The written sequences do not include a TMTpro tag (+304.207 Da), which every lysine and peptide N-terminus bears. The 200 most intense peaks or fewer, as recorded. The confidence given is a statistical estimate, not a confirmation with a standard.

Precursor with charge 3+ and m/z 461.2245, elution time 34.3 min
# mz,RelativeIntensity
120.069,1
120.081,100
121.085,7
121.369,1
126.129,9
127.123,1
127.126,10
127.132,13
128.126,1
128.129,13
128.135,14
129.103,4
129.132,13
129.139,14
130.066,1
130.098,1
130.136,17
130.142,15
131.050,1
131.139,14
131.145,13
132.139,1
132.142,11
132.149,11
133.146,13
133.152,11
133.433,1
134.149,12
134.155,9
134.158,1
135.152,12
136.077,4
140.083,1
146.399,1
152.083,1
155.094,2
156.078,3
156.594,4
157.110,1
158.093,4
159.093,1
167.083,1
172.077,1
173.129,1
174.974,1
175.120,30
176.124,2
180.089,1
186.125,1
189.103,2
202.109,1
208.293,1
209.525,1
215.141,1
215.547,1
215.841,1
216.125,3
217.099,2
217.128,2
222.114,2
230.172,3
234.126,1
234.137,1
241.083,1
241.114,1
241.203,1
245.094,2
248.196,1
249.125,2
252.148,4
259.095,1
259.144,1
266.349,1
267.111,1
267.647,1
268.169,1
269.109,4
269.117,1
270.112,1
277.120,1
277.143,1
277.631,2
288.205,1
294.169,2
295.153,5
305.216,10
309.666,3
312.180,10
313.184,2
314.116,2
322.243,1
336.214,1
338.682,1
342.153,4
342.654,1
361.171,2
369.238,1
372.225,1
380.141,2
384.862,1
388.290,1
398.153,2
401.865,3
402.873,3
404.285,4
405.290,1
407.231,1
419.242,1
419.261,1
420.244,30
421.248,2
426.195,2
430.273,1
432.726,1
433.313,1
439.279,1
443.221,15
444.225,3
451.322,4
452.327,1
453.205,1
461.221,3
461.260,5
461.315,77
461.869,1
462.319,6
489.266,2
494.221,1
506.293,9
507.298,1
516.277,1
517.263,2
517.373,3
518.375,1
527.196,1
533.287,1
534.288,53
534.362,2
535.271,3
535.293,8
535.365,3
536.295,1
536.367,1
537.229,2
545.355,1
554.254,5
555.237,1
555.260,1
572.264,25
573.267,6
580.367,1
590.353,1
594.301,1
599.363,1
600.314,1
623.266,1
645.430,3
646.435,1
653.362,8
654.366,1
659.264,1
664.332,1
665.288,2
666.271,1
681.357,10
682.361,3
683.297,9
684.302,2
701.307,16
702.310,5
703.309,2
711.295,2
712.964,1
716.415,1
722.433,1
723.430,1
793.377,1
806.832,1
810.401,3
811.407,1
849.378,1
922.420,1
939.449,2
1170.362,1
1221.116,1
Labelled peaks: 175.120: y1 +R; 312.180: y2 +H; 156.594: y2++; 443.221: y3 +M; 222.114: y3++; 572.264: y4 +E; 701.307: y5 +E; 420.244: b1 +D; 534.288: b2 +N; 681.357: b3 +F; 810.401: b4 +E; 939.449: b5 +E; 157.110: y1-H2O; 158.093: y1-NH3; 294.169: y2-H2O; 295.153: y2-NH3; 426.195: y3-NH3; 554.254: y4-H2O; 555.237: y4-NH3; 277.631: y4-H2O++; 683.297: y5-H2O; 342.153: y5-H2O++; 516.277: b2-H2O; 517.263: b2-NH3; 664.332: b3-NH3; 793.377: b4-NH3; 922.420: b5-NH3; 506.293: a2; 653.362: a3; 461.221: precursor+++; 241.083: int(EE-H2O); 241.114: int(MH-CO); 249.125: int(FE-CO); 259.095: int(EE); 269.109: int(MH); 277.120: int(FE); 380.141: int(EMH-H2O); 398.153: int(EMH); 527.196: int(EEMH); 120.081: imm. F; 305.216: tag ion; 126.129: reporter; 127.123: reporter; 127.126: reporter; 127.132: reporter; 128.126: reporter; 128.129: reporter; 128.135: reporter; 129.132: reporter; 129.139: reporter; 130.136: reporter; 130.142: reporter; 131.139: reporter; 131.145: reporter; 132.139: reporter; 132.142: reporter; 132.149: reporter; 133.146: reporter; 133.152: reporter; 134.149: reporter; 134.155: reporter; 134.158: reporter; 135.152: reporter; 121.085: imm. F isotope; 176.124: y1 isotope; 270.112: int(MH) isotope; 313.184: y2 isotope; 342.654: y5-H2O++ isotope; 421.248: b1 isotope; 444.225: y3 isotope; 507.298: a2 isotope; 535.293: b2 isotope; 536.295: b2 2nd isotope; 555.260: y4-H2O isotope; 573.267: y4 isotope; 654.366: a3 isotope; 682.361: b3 isotope; 684.302: y5-H2O isotope; 702.310: y5 isotope; 703.309: y5 2nd isotope; 811.407: b4 isotope
What it could be:
* DNFEEMHR (0.99)
Modified residues: only the fixed ones | Molecular formula: C52[13C]7H89N15[15N]2O19S | Share of listed intensity explained: 74% | Bonds covered: 7 of 7 | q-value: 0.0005 | Order taken from the database: none

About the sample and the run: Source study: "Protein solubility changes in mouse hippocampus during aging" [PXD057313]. Organism: Mus musculus. The sample: run type: fraction series; material: hippocampus; fraction: 20. The protease here was trypsin. Instrument used: Orbitrap Exploris 480. Fragmentation used: HCD.